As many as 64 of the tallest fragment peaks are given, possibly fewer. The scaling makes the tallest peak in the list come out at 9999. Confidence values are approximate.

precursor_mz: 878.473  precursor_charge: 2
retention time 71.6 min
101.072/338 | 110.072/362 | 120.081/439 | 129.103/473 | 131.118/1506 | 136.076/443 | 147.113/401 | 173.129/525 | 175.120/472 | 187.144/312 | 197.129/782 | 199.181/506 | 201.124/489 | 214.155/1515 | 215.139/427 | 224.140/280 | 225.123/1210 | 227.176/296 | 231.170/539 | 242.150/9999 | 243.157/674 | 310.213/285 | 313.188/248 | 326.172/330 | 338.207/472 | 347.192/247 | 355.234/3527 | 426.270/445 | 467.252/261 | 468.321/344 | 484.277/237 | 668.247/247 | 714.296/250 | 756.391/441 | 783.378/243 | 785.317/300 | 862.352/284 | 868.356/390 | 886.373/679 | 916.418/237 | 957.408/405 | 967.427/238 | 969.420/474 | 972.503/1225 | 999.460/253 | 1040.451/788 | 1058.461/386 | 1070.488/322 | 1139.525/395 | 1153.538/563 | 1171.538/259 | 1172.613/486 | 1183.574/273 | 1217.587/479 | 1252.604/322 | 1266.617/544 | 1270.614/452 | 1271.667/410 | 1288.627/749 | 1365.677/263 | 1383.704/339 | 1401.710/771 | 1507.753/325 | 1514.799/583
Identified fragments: 101.07: a1 | 129.10: y1-H2O | 147.11: y1 | 173.13: int SL-CO | 199.18: int II-CO | 201.12: int SL | 214.16: a2 | 224.14: b2-H2O | 225.12: b2-NH3 | 227.18: int II | 242.15: b2 | 338.21: b3-NH3 | 355.23: b3 | 467.25: b4-NH3 | 484.28: b4 | 972.50: y10 | 1172.61: y12 | 1383.70: y14-NH3
Possible identities:
- QIIEVSLPEAAASADLK with an M+1 precursor (prob. 0.90)
Modified residues: none | Theoretical neutral mass: 1753.9462 Da | Matched intensity: 53% | Bonds covered: 6 of 16 | Taxon: Homo sapiens | Neutral mass: 1754.931 Da (M+1 peak) | Residues whose order the peaks leave open: Q1-I2, S6-L7, P8-L16

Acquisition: The biological material was derived from Homo sapiens. Sample details: material: liver tissue; method: LC-MS/MS, Q Exactive HF. Proteins were cut into peptides with trypsin. The method of fragmentation was HCD.